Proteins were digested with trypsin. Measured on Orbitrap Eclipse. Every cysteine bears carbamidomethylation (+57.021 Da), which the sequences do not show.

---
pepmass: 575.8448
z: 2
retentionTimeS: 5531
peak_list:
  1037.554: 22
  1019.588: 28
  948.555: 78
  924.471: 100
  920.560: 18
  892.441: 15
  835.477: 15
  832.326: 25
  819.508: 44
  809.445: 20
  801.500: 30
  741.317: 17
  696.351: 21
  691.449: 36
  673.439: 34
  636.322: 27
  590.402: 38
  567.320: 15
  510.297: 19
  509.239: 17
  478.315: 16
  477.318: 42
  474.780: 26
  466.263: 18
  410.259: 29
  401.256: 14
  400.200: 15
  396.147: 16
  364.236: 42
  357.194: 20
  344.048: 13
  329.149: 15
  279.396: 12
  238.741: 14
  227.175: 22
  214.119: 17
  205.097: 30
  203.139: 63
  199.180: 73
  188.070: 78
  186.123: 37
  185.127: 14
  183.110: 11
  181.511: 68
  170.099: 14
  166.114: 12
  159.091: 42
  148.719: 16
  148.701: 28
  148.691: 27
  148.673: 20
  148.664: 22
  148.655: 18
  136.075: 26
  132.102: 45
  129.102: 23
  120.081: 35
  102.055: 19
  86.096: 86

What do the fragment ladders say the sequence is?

The precursor is at m/z 575.8448, its charge is 2+, and its neutral mass is 1149.675 Da.

b ions in order from the N-terminus, measured from a proton (1.007):
b2 227.175: +226.168 = maybe L/I + L/I
b3 364.236: +137.061 = H
b4 477.318: +113.082 = L/I
b5 590.402: +113.084 = L/I
b6 691.449: +101.047 = T
b7 819.508: +128.059 = Q
b8 948.555: +129.047 = E
b9 1019.588: +71.033 = A
Between the last b ion and the whole peptide (MH+ - H2O): 113.08 = L/I

Result: <gap 226.168>HLLTQEAL, incomplete where a mass is shown. I and L are not distinguished.

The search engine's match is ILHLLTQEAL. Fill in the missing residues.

The gap of 226.168 is IL, calculated 226.168.
Its calculated mass is 1149.676 Da, and the precursor gives 1149.675.

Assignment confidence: 99%
Peaks accounted for: {"imm. L/I": 86.096, "b8": 948.555, "a2": 199.180, "y2": 203.139, "y1": 132.102, "b7": 819.508, "b4": 477.318, "b3": 364.236, "b5": 590.402, "b6": 691.449, "b6-H2O": 673.439, "b7-H2O": 801.500, "b7^2": 410.259, "b9": 1019.588, "b8^2": 474.780, "b2": 227.175, "b9^2": 510.297, "imm. E": 102.055, "a8": 920.560, "b8-NH3^2": 466.263, "y2-H2O": 185.127, "b7-H2O^2": 401.256}